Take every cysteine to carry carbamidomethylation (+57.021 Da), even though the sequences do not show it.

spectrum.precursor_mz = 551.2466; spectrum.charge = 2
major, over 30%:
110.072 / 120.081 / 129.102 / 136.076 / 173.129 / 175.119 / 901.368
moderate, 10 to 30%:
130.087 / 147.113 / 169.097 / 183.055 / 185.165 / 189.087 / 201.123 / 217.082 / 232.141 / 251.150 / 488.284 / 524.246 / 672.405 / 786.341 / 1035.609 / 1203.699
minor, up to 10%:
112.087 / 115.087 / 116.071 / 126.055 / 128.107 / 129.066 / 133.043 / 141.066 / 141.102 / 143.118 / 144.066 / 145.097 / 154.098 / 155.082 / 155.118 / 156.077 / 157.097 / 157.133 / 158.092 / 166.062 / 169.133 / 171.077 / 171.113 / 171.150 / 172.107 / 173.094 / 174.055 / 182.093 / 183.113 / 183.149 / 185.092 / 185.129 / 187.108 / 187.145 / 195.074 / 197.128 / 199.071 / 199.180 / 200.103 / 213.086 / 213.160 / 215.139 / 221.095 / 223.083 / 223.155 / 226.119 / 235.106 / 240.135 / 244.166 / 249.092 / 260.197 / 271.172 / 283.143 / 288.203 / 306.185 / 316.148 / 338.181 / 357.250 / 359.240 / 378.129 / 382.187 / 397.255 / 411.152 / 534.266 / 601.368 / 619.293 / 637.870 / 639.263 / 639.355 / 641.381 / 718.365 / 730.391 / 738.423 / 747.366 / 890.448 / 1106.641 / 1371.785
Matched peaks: y1 +R at 175.119, y2 +G at 232.141, y4 +YE at 524.246, y6 +FD at 786.341, y7 +D at 901.368, b2 +TV at 201.123, b3 +D at 316.148, y1-NH3 at 158.092, b2-H2O at 183.113, a2 at 173.129, int DFD at 378.129, Imm-R-NH3 at 112.087, Imm-F at 120.081, Imm-Y at 136.076
Candidate: TVDFDYEGR (0.99)
Modified residues: none | Mass error: +1.1 ppm | Matched intensity: 38% | Backbone bonds with an ion: 5 of 8 | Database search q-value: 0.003 | Neutral mass: 1100.479 Da | Order not shown by the fragments: T1-V2, F4-D5, Y6-E7

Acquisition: Species listed for the study: Spodoptera frugiperda and Trichoplusia ni. Recorded for this sample: strain: Sf21; material: cells; extract: tryptic peptides, high pH reversed-phase prefractionated; method: MaxQuant Andromeda peak list, HCD FTMS. Proteolysis: trypsin. Charge deconvolution was applied to those fragments whose charge was readable.